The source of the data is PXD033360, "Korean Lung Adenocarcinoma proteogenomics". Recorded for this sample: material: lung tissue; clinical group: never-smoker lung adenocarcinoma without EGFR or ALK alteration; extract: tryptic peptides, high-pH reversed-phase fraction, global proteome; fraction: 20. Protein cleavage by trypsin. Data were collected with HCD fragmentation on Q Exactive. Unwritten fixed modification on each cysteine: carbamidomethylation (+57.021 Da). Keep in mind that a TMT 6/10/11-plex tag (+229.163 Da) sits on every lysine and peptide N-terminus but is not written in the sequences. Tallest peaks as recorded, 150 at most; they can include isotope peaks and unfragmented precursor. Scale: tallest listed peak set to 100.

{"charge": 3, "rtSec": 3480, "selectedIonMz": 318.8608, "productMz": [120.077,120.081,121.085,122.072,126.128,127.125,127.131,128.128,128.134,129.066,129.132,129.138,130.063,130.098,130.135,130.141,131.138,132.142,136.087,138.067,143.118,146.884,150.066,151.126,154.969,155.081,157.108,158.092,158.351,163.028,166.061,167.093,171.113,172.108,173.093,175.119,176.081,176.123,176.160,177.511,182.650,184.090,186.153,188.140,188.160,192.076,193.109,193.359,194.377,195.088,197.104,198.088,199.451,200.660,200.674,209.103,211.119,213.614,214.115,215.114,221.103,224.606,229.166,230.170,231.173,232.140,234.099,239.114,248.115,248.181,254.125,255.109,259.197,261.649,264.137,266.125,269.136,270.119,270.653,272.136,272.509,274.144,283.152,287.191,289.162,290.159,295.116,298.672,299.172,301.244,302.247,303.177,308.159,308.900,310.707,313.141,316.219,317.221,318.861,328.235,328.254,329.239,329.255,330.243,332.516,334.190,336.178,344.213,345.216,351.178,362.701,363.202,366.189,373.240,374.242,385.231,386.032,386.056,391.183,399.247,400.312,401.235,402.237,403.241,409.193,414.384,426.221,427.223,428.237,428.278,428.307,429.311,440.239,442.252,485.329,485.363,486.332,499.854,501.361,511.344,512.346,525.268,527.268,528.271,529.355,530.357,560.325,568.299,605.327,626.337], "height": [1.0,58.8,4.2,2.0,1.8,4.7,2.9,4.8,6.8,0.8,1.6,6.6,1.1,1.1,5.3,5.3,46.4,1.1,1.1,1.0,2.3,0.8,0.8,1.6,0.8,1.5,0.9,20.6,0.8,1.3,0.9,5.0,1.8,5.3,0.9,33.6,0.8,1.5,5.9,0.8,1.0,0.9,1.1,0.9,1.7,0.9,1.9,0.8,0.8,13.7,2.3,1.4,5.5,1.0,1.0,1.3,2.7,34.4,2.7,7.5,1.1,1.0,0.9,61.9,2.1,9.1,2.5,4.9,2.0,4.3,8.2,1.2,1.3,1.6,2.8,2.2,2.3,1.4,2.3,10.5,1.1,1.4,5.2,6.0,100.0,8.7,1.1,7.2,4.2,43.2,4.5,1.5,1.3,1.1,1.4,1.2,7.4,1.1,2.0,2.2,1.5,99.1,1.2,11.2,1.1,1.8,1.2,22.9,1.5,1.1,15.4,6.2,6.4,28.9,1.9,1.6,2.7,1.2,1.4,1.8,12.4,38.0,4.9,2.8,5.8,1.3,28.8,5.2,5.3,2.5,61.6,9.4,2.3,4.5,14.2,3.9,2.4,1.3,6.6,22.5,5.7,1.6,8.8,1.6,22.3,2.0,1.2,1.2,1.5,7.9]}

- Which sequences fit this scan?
  VVTHGGR [0.99]

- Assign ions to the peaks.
  175.119 is y1 +R, 232.140 is y2 +G, 289.162 is y3 +G, 426.221 is y4 +H, 213.614 is y4++, 527.268 is y5 +T, 264.137 is y5++, 626.337 is y6 +V, 329.239 is b1 +V, 428.307 is b2 +V, 529.355 is b3 +T, 157.108 is y1-H2O, 158.092 is y1-NH3, 215.114 is y2-NH3, 272.136 is y3-NH3, 409.193 is y4-NH3, 511.344 is b3-H2O, 301.244 is a1, 400.312 is a2, 501.361 is a3, 318.861 is precursor+++, 167.093 is HG-CO internal, 195.088 is HG internal, 211.119 is TH-CO internal, 221.103 is TH-H2O internal, 239.114 is TH internal, 230.170 is cleaved tag, 126.128 is reporter ion, 127.125 is reporter ion, 127.131 is reporter ion, 128.128 is reporter ion, 128.134 is reporter ion, 129.132 is reporter ion, 129.138 is reporter ion, 130.135 is reporter ion, 130.141 is reporter ion, 131.138 is reporter ion, 132.142 is reporter ion isotope, 176.123 is y1 isotope, 214.115 is y4++ isotope, 231.173 is cleaved tag isotope, 302.247 is a1 isotope, 330.243 is b1 isotope, 427.223 is y4 isotope, 429.311 is b2 isotope, 512.346 is b3-H2O isotope, 528.271 is y5 isotope, 530.357 is b3 isotope

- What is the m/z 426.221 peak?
  The ion y4 gives the peak at m/z 426.221; it corresponds to the last 4 residues (HGGR), charge 1+.

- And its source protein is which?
  Trifunctional purine biosynthetic protein adenosine-3 (GART, P22102), residues 379 to 385.